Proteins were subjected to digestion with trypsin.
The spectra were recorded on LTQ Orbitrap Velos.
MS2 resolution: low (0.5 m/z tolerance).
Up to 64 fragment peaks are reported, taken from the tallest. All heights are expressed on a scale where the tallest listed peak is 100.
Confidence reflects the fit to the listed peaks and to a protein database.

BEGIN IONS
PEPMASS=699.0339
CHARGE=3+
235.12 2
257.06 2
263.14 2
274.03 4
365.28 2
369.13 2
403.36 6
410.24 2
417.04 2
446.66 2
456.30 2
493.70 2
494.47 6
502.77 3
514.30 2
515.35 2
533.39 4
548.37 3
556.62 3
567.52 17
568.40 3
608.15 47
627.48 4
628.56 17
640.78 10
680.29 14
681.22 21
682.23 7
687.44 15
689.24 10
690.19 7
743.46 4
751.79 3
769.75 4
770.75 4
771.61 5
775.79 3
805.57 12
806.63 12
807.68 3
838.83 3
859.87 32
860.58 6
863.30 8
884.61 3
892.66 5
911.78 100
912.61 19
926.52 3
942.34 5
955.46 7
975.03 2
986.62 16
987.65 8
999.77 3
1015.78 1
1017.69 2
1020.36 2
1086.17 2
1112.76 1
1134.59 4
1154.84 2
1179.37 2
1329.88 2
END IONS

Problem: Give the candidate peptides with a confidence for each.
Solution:
#1 WSPLADVVDGYSPTLPHLK: 0.99

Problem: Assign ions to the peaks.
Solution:
274.03	b2
403.36	y7^2+
494.47	y4
608.15	y17^3+
805.57	y7
806.63	y15^2+
863.30	y16^2+
892.66	y8
911.78	y17^2+
975.03	b18^2+
1112.76	y10

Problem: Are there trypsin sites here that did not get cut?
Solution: No missed cleavages.

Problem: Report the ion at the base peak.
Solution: m/z 911.78 is identified as y17^2+, representing the last 17 residues (PLADVVDGYSPTLPHLK), charge 2+.

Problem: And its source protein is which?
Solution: Uncharacterized protein (D5086_028882, A0ACC4ARW5), residues 1009 to 1027.

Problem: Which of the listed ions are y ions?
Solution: y4, y7, y8, y10, y15, y16 and y17.